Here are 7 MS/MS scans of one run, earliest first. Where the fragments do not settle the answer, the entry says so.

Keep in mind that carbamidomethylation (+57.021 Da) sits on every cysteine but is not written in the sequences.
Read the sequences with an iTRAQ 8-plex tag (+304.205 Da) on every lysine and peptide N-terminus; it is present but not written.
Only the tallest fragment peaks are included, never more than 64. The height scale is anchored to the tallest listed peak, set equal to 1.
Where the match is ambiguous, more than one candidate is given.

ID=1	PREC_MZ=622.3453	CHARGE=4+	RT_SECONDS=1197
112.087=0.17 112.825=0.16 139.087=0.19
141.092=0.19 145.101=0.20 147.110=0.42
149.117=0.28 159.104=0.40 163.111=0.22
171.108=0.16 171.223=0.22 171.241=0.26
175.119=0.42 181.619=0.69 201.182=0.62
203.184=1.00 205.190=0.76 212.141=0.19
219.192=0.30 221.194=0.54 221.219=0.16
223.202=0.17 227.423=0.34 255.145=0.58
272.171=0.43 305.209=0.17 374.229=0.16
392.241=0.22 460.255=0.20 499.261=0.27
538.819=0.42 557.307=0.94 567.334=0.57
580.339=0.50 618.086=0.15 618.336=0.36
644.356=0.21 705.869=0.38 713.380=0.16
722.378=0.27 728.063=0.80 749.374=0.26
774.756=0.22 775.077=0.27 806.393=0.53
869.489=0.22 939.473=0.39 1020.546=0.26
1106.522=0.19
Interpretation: no peptide assigned
Neutral mass: 2485.352 Da

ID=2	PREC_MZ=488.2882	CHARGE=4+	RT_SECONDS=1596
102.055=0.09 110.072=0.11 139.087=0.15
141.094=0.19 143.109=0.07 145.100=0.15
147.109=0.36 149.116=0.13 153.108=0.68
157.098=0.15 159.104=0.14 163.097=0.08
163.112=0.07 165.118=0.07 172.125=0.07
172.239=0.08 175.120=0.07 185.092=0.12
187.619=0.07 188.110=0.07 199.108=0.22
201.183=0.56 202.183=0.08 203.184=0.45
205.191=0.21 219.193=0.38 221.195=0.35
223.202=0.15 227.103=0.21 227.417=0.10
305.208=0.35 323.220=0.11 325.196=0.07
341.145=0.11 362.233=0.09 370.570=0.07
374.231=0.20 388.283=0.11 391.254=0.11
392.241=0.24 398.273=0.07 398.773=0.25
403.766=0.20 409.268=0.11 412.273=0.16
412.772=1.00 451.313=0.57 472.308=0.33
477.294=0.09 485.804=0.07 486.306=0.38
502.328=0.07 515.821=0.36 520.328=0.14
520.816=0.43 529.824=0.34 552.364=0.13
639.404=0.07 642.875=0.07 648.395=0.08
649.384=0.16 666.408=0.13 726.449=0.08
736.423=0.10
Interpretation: SKFSPENTK
Posterior probability: 0.95
Not ruled out: none
Backbone bonds with an ion: 7 of 8; Neutral mass: 1949.124 Da
Assigned peaks: 451.31 = y1+, 552.36 = y2+, 666.41 = y3+, 392.24 = b1+, 412.77 = b2++, 486.31 = b3++, 529.82 = b4++, 642.88 = b6++, 648.40 = y3-H2O+, 649.38 = y3-NH3+, 325.20 = y3-NH3++, 403.77 = b2-H2O++, 477.29 = b3-H2O++, 520.82 = b4-H2O++, 341.15 = int PEN, 102.06 = imm(E)

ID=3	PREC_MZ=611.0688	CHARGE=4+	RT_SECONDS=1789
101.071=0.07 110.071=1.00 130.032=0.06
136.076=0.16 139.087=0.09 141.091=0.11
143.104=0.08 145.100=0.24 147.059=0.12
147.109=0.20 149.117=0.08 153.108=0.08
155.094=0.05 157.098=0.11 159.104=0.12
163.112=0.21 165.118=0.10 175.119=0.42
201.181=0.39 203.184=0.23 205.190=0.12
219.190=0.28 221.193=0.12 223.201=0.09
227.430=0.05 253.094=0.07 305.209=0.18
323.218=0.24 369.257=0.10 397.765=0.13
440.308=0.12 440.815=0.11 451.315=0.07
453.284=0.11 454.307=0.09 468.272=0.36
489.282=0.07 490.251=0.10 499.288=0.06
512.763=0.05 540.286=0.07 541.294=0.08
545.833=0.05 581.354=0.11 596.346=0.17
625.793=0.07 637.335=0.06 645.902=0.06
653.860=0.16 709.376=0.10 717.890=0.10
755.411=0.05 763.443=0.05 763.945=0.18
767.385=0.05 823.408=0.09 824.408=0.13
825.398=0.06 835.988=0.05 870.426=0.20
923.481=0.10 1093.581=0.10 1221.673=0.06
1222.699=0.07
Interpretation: no reliable match
Neutral mass: 2440.246 Da

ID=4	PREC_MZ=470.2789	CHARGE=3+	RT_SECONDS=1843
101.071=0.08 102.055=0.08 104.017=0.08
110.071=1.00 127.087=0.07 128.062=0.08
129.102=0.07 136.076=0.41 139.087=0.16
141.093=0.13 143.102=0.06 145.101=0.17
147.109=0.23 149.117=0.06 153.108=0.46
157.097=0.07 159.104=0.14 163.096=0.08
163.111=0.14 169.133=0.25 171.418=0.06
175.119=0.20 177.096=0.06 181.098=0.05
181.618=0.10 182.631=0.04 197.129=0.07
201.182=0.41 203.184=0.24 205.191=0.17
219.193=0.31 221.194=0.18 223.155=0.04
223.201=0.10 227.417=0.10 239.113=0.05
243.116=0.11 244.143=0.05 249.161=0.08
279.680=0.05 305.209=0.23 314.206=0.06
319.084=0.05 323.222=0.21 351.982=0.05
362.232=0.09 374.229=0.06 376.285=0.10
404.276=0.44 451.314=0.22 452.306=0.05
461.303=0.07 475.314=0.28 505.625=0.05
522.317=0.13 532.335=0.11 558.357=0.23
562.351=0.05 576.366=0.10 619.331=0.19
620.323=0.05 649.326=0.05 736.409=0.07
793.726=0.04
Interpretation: no reliable match
Neutral mass: 1407.815 Da

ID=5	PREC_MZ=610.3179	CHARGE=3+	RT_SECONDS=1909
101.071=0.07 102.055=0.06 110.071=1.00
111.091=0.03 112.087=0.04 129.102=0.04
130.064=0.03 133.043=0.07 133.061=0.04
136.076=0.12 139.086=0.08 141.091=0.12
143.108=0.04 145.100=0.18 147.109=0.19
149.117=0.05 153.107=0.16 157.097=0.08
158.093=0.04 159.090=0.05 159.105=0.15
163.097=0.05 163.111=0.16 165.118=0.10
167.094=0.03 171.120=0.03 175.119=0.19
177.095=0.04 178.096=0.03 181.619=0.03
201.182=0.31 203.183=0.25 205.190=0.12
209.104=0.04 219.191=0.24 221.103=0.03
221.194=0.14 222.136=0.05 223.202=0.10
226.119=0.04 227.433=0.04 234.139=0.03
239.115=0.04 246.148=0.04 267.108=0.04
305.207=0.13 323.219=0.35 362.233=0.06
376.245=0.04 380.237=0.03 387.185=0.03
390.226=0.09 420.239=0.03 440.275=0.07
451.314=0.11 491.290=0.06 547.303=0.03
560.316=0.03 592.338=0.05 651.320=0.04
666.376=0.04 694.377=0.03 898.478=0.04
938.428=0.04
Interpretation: unassigned
Neutral mass: 1827.932 Da

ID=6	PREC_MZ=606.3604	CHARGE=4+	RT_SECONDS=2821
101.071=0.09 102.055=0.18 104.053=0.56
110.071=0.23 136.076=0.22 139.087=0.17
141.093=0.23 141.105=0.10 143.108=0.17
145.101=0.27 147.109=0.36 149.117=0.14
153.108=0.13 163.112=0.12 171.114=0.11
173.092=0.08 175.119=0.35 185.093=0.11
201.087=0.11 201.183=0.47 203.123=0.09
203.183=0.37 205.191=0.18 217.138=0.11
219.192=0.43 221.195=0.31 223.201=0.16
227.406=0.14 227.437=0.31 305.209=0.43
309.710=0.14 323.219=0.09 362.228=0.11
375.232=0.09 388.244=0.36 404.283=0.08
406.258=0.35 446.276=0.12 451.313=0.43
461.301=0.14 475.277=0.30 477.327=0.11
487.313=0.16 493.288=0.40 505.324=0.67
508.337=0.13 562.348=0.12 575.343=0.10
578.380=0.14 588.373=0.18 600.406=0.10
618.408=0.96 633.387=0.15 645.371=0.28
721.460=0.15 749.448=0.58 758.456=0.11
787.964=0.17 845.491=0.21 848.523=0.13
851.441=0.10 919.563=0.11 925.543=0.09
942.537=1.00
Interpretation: TVLMVAEKPSLAQSIAR
Posterior probability: 0.99
Not ruled out: none
Backbone bonds with an ion: 12 of 16; Neutral mass: 2421.412 Da
Assigned peaks: 175.12 = y1+, 446.28 = y4+, 645.37 = y6+, 758.46 = y7+, 845.49 = y8+, 942.54 = y9+, 787.96 = y12++, 406.26 = b1+, 505.32 = b2+, 618.41 = b3+, 749.45 = b4+, 848.52 = b5+, 919.56 = b6+, 487.31 = b2-H2O+, 600.41 = b3-H2O+, 477.33 = a2+, 721.46 = a4+, 633.39 = int AEK, 101.07 = imm(Q), 102.06 = imm(E), 104.05 = imm(M)

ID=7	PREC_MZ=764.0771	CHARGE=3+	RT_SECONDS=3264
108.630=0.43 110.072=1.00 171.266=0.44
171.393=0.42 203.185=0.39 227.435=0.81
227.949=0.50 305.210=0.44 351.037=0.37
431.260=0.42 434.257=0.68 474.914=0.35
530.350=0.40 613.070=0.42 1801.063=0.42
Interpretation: unassigned
Neutral mass: 2289.209 Da

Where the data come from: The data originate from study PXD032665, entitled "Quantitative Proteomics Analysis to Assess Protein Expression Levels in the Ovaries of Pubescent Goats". Species sampled: Capra hircus. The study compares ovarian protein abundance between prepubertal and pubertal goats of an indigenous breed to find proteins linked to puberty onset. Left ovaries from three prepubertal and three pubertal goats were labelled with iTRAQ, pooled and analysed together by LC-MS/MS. Experimental condition: strain: Anhui white goat; material: ovary; itraq mix: prepubertal and pubertal ovaries. Protein cleavage by trypsin. Source instrument: Q Exactive HF.